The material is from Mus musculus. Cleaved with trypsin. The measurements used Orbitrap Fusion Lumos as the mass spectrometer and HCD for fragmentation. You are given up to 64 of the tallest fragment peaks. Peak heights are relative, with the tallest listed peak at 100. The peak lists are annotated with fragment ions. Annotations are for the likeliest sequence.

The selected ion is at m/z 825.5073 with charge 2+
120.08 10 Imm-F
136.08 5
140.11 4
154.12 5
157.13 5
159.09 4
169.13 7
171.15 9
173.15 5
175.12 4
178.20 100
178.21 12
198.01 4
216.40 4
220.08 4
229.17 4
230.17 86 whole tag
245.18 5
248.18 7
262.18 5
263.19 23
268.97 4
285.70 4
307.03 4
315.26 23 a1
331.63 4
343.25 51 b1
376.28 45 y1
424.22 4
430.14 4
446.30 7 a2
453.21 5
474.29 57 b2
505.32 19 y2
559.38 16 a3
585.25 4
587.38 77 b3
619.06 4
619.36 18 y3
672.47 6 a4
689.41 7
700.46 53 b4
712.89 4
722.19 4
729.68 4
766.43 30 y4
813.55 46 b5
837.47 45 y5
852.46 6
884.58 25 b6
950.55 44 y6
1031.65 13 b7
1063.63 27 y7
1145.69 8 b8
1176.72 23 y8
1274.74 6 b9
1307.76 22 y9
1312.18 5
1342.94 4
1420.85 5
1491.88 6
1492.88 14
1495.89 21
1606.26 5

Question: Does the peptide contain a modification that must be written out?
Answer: Yes. Mods: a TMT 6/10/11-plex tag on the N-terminus and a TMT 6/10/11-plex tag on K10.

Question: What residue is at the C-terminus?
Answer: Lysine, i.e. K.

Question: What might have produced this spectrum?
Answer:
  [+229.1629]-LMLILAFNEK[+229.1629]: firm, 99%

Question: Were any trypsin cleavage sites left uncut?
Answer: No missed cleavages.

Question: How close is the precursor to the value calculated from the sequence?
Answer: Taking 825.5069 as the calculated m/z, the error equals +0.5 ppm.

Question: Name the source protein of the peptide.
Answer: Bax inhibitor 1 (Tmbim6, Q9D2C7), residues 221 to 230.

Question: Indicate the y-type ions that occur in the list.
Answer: y1, y2, y3, y4, y5, y6, y7, y8 and y9.